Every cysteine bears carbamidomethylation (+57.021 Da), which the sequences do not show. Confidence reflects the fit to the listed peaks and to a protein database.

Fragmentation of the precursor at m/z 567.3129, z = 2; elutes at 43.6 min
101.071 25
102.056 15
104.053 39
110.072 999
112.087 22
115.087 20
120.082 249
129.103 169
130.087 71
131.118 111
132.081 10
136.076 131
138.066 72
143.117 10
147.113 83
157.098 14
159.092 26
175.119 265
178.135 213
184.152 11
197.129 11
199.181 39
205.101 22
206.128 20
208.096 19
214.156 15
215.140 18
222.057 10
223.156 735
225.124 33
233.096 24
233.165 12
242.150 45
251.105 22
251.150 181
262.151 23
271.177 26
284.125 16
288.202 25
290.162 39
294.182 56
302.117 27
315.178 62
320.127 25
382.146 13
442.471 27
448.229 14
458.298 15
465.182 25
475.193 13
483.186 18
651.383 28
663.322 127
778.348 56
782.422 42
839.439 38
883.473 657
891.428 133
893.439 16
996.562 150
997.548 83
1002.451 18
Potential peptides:
  HITMSYILR 99%
Mods: none; Theoretical neutral mass: 1132.6063 Da; Mass error: +4.4 ppm; Bond coverage: 6 of 8; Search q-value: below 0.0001; Precursor neutral mass: 1132.611 Da; Stretches of unproven order: S5-I7
Interpreted peaks: Imm-M at 104.053 | Imm-H at 110.072 | Imm-R-NH3 at 112.087 | Imm-Y at 136.076 | y1 at 175.119 | int IT-H2O at 197.129 | int TM-CO at 205.101 | int IT at 215.140 | a2 at 223.156 | int TM at 233.096 | int SY at 251.105 | b2 at 251.150 | y2-NH3 at 271.177 | y2 at 288.202 | int TMS-H2O at 302.117 | int TMS at 320.127 | int MSY at 382.146 | y5 at 651.383 | y6 at 782.422 | y7 at 883.473 | y8 at 996.562
Another precursor seems to contribute: LQLDSQWSR, 2+, precursor 566.79. Ions: b2 at 242.150 | y2 at 262.151 | y3 at 448.229 | y5 at 663.322 | y6 at 778.348 | y7 at 891.428

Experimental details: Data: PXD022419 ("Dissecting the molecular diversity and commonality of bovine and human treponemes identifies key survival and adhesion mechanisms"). The sample: material: cell pellet. For digestion, trypsin was used. Recorded on Q Exactive.